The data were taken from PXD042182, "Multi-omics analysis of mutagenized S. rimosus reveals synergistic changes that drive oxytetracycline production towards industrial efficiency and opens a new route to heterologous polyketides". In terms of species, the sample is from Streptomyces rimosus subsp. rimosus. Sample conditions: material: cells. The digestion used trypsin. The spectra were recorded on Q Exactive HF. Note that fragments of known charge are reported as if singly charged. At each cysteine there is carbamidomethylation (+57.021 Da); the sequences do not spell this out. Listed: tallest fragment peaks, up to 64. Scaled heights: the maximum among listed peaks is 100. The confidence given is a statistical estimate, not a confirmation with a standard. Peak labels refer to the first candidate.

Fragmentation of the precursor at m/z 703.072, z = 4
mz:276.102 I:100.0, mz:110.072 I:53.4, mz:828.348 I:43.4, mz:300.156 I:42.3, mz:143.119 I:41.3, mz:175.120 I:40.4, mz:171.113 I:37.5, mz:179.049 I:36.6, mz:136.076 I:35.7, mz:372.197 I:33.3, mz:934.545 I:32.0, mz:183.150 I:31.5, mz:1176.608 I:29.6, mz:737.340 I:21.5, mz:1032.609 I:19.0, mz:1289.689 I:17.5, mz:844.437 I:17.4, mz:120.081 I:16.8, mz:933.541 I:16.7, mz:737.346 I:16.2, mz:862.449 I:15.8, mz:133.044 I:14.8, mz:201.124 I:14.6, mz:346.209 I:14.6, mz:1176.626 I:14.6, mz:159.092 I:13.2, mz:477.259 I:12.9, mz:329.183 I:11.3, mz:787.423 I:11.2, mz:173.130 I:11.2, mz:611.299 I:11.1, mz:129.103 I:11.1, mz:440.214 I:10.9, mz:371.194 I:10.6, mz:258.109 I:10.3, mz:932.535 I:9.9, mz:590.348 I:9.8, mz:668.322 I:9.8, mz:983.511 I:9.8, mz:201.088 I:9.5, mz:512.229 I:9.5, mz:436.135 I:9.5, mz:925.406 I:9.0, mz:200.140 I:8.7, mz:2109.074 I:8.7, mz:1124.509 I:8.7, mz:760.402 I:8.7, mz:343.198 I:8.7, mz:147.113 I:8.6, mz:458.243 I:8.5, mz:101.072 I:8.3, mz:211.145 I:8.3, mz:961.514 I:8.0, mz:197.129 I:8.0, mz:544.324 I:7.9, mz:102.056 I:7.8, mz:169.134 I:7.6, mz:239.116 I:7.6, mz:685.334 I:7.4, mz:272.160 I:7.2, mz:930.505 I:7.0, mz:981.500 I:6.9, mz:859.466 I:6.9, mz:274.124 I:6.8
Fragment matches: {"179.049": "y1+ +C", "276.102": "y2+ +P", "436.135": "y3+ +C", "274.124": "b2+ +IC", "512.229": "b4+ +TH", "611.299": "b5+ +V", "668.322": "b6+ +G", "828.348": "b7+ +C", "925.406": "b8+ +P", "101.072": "imm(Q)", "102.056": "imm(E)", "110.072": "imm(H)", "133.044": "imm(C(cam))", "136.076": "imm(Y)"}
Interpretation: ICTHVGCPISLYEQQTHHVLCPC
Est. probability: 90%
Theoretical neutral mass: 2808.2604 Da
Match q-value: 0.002
Protein: Cytochrome bc1 complex Rieske iron-sulfur subunit (aioB, A0ABY3Z8I0)
Position in protein: 280-302
Organism: Streptomyces rimosus
Measured neutral mass: 2808.259 Da